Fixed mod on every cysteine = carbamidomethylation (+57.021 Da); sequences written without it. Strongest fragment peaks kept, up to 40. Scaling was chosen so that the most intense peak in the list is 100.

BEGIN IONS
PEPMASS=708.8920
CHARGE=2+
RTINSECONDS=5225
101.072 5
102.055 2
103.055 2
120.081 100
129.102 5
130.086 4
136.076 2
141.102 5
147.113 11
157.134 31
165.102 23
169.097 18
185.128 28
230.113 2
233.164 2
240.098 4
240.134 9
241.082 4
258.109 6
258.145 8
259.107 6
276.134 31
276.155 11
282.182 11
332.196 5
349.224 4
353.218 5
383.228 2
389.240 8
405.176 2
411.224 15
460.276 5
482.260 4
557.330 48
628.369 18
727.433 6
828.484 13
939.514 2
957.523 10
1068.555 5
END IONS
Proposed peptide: ALFQETVAPAIEK
How sure: 99%
Modifications: none; Molecular formula: C65H105N15O20; Calculated mass: 1415.7660 Da; Matched intensity: 90%; Cleavages seen: 11 of 12
Assigned peaks:
* 147.113 = y1
* 276.155 = y2
* 389.240 = y3
* 460.276 = y4
* 557.330 = y5
* 628.369 = y6
* 727.433 = y7
* 828.484 = y8
* 957.523 = y9
* 185.128 = b2
* 332.196 = b3
* 129.102 = y1-18
* 130.086 = y1-17
* 258.145 = y2-18
* 939.514 = y9-18
* 1068.555 = y10-17
* 157.134 = a2
* 141.102 = int. AP-28
* 169.097 = int. AP
* 230.113 = int. QE-28
* 240.098 = int. QE-18
* 240.134 = int. APA
* 258.109 = int. QE
* 276.134 = int. FQ
* 282.182 = int. PAI
* 353.218 = int. APAI
* 405.176 = int. FQE
* 411.224 = int. PAIE
* 101.072 = Q immonium
* 102.055 = E immonium
* 120.081 = F immonium

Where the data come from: Organism: Mus musculus. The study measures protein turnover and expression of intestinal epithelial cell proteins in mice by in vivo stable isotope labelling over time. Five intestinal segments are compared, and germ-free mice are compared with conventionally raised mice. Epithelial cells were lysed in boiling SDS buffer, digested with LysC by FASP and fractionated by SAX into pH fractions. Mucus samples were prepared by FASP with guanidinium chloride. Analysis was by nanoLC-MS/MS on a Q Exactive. Experimental condition: fraction: SAX fraction pH 11. The technique used to fragment the peptides was HCD.